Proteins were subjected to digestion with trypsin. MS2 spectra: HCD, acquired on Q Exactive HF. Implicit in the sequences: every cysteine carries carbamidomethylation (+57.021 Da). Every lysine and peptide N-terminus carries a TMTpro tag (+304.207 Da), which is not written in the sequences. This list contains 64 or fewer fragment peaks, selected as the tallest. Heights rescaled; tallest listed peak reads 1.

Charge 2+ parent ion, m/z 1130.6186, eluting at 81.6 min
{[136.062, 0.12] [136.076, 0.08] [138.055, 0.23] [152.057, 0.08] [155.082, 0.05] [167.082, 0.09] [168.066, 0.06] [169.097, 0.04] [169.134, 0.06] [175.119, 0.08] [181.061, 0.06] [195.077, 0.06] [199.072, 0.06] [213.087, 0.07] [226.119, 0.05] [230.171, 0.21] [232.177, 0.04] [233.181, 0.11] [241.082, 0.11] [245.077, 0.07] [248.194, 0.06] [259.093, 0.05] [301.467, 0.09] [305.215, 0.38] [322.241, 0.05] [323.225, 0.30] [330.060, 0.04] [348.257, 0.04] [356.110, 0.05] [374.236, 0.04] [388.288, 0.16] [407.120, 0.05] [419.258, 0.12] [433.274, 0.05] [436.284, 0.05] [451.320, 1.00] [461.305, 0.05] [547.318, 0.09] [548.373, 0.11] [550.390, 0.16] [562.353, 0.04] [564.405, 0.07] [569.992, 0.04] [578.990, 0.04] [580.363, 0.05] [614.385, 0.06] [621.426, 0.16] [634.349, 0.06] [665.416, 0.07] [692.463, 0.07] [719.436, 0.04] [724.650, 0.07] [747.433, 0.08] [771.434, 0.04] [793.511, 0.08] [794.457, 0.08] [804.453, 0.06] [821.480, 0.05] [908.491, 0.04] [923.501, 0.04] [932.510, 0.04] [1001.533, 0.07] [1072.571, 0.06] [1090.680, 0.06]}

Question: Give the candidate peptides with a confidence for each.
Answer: NQSLGQS[Phospho]APSLTAGLK 0.98

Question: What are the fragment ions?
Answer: 305.215 [intact tag], 419.258 [b1], 451.320 [y1], 547.318 [b2], 564.405 [y2], 621.426 [y3], 634.349 [b3], 692.463 [y4], 719.436 [a4], 747.433 [b4], 793.511 [y5], 804.453 [b5], 932.510 [b6], 1001.533 [b7-H3PO4], 1072.571 [b8-H3PO4], 1090.680 [y8]